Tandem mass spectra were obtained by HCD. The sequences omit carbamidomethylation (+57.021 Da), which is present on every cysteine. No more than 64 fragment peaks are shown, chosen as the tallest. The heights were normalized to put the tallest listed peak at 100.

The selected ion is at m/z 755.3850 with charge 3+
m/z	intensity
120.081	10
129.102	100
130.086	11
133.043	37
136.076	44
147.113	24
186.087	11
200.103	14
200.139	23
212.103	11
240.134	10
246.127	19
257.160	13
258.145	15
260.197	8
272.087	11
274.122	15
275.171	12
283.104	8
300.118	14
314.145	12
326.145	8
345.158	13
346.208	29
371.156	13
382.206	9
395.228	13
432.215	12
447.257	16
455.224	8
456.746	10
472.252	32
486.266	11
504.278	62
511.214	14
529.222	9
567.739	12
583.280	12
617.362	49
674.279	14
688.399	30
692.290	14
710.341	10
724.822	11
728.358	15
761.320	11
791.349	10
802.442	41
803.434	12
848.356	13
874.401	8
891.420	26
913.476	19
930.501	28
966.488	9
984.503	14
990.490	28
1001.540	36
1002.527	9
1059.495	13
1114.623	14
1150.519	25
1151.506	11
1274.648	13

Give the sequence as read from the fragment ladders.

In neutral form, the 3+ precursor at m/z 755.3850 has a mass of 2263.133 Da.

y ions in order from the C-terminus, measured from water plus a proton (19.018):
y1 147.113: +128.095 = K
y2 275.171: +128.058 = Q
y3 346.208: +71.037 = A
y4 447.257: +101.049 = T
y5 504.278: +57.021 = G
y6 617.362: +113.084 = L/I
y7 688.399: +71.037 = A
y8 802.442: +114.043 = N
y9 930.501: +128.059 = Q
y10 1001.540: +71.039 = A
y11 1114.623: +113.083 = L/I
y12 1274.648: +160.025 = C(+57.02)
Subtracting the last y ion from MH+: 989.49 = an unassigned stretch

Here is the b series, read from the N-terminus and starting from a proton (1.007):
b2 200.139: +199.132 = a gap, perhaps A + K
b? 728.358: +528.219 = an unassigned stretch
b? 891.420: +163.062 = Y
b? 990.490: +99.070 = V
b? 1150.519: +160.029 = C(+57.02)

What the steps support is [199.132 Da][528.219 Da]YVCLAQNALGTAQK; they leave the rest open. Mass does not tell L from I, so L stands for either.

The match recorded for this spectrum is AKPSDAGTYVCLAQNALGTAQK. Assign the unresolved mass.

Gap 199.132 -> AK (199.132)
Gap 528.219 -> PSDAGT (528.218)
The whole peptide comes to 2263.127 Da, against 2263.133 measured.

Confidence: 0.99
Fragment ions: {"129.10": "y1-H2O", "130.09": "y1-NH3", "133.04": "immonium C(cam)", "136.08": "immonium Y", "147.11": "y1", "186.09": "internal-NA", "200.10": "internal-AQ", "200.14": "b2", "246.13": "internal-CL-CO", "257.16": "y2-H2O", "258.15": "y2-NH3", "274.12": "internal-CL", "275.17": "y2", "300.12": "internal-PSD", "314.15": "internal-AQN", "345.16": "internal-CLA", "346.21": "y3", "371.16": "internal-PSDA", "447.26": "y4", "456.75": "y9-H2O^2", "486.27": "y5-H2O", "504.28": "y5", "529.22": "internal-PSDAGT", "617.36": "y6", "688.40": "y7", "710.34": "b8-H2O", "728.36": "b8", "802.44": "y8", "874.40": "b9-NH3", "891.42": "b9", "913.48": "y9-NH3", "930.50": "y9", "984.50": "y10-NH3", "990.49": "b10", "1001.54": "y10", "1114.62": "y11", "1150.52": "b11", "1274.65": "y12"}